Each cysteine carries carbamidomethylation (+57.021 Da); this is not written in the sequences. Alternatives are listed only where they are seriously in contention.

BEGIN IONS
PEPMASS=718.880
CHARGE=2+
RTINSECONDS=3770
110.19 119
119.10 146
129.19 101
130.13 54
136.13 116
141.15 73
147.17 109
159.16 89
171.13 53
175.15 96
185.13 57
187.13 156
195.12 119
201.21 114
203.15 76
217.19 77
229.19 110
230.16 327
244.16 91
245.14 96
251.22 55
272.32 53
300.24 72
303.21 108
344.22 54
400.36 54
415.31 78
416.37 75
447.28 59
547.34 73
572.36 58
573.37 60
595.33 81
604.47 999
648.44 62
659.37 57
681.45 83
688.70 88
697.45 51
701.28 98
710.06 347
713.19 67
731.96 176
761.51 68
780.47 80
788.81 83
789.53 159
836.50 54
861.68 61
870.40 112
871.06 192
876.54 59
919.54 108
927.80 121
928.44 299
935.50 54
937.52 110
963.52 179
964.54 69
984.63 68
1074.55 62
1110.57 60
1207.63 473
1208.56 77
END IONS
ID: TQPFSDLTFRPK
Match probability: 99%
Theoretical neutral mass: 1435.7460 Da; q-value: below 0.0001; Precursor neutral mass: 1435.745 Da
Peak labels:
m/z 604.47: y10++
m/z 1207.63: y10
m/z 710.06: parent-H2O++
m/z 230.16: b2
m/z 963.52: y8
m/z 789.53: b7
m/z 147.17: y1
m/z 129.19: y1-H2O
m/z 244.16: y2
m/z 595.33: y10-H2O++
m/z 1208.56: y10 isotope
m/z 547.34: y4
m/z 964.54: y8 isotope
m/z 761.51: y6
m/z 648.44: y5
m/z 1110.57: y9
m/z 876.54: y7
m/z 400.36: y3

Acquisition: Sample: Salmonella phage SPN3US. Sample conditions: material: cells; medium: M9CA medium with glucose. Proteins were digested with trypsin. Instrument of acquisition: Orbitrap Fusion Lumos. Fragment m/z values are accurate only to about 0.5.